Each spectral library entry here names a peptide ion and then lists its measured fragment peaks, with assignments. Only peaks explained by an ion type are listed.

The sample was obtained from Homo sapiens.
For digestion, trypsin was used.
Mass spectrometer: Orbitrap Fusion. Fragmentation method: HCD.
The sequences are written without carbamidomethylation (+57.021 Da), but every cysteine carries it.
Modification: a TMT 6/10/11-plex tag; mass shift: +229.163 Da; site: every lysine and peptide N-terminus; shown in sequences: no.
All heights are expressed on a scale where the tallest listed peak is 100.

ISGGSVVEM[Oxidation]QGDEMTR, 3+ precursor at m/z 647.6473
102.055 6 Imm-E
175.119 15 y1
229.119 6 internal-VE
230.170 17 tag ion
276.101 6 internal-M[Oxidation]Q
276.166 8 y2
343.254 8 b1
407.208 11 y3
536.250 19 y4
544.328 9 b4
603.368 9 a5
613.351 24 b5-H2O
631.362 76 b5
651.276 10 y5
702.436 24 a6
708.299 44 y6
712.421 12 b6-H2O
730.430 100 b6
819.332 18 y7-NH3
829.498 34 b7
836.356 26 y7
919.396 20 y8-CH4SO
958.542 19 b8
983.392 13 y8
1048.438 22 y9-CH4SO
1112.436 10 y9
1113.439 11 y9 isotope
Confidence: 0.99

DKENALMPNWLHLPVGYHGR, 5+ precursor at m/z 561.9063
104.053 16 Imm-M
110.071 26 Imm-H
136.076 10 Imm-Y
159.092 26 Imm-W
212.103 14 internal-PN
223.155 16 internal-LH-CO
230.170 9 tag ion
232.140 8 y2
251.150 24 internal-LH
369.199 12 y3
393.206 11 y7++
398.182 13 internal-PNW
416.251 9 b3++
473.274 47 b4++
508.792 100 b5++
565.335 92 b6++
589.284 24 y5
630.855 48 b7++
648.325 11 internal-PNWLH
688.352 10 y6
724.882 9 y12++
736.404 23 b9++
761.410 11 internal-PNWLHL
773.407 15 y13++
785.406 100 y7
898.489 25 y8
1035.549 21 y9
1148.636 7 y10
Confidence: 0.99

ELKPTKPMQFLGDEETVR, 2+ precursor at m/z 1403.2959
175.119 28 y1
230.170 69 tag ion
359.213 17 b1
375.234 18 y3
472.297 16 b2
504.277 15 y4
633.321 76 y5
801.562 23 a3
805.370 14 y7
829.555 100 b3
918.451 10 y8
989.016 19 y15++
1027.656 13 b5
1065.520 12 y9
1087.130 12 b13++
1167.656 23 y16++
1224.189 27 y17++
1316.232 10 b17++
1356.918 14 a6
1384.914 26 b6
1394.289 30 parent-H2O++
1394.786 68 parent-NH3++
1421.673 53 y12
1977.030 53 y15
Confidence: 0.99